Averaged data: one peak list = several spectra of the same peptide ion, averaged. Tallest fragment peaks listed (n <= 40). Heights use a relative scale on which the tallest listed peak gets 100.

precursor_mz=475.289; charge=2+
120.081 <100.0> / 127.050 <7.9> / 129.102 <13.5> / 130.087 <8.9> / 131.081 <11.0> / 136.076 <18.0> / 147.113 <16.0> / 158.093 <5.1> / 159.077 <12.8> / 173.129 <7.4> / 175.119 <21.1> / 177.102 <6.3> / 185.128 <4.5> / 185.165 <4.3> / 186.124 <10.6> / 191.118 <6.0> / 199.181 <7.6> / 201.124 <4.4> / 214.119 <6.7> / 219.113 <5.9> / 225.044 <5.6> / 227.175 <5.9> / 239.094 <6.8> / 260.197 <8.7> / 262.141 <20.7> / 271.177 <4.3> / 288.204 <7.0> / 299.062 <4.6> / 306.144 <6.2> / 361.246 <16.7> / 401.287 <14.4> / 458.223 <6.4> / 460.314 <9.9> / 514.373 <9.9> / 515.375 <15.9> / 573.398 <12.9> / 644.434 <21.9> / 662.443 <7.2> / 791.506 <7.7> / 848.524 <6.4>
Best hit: TGFALVTLK (confidence 0.99)
PTMs: none
Cleavages seen: 8 of 8
Ions assigned: 120.08 F immonium | 129.10 y1-H2O | 130.09 y1-NH3 | 131.08 a2 | 147.11 y1 | 159.08 b2 | 173.13 internal-VT-CO | 185.13 internal-AL | 191.12 internal-FA-CO | 201.12 internal-VT | 219.11 internal-FA | 260.20 y2 | 306.14 b3 | 361.25 y3 | 460.31 y4 | 573.40 y5 | 644.43 y6 | 791.51 y7 | 848.52 y8

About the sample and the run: Biological source: Escherichia coli. Fragment ions were generated by HCD.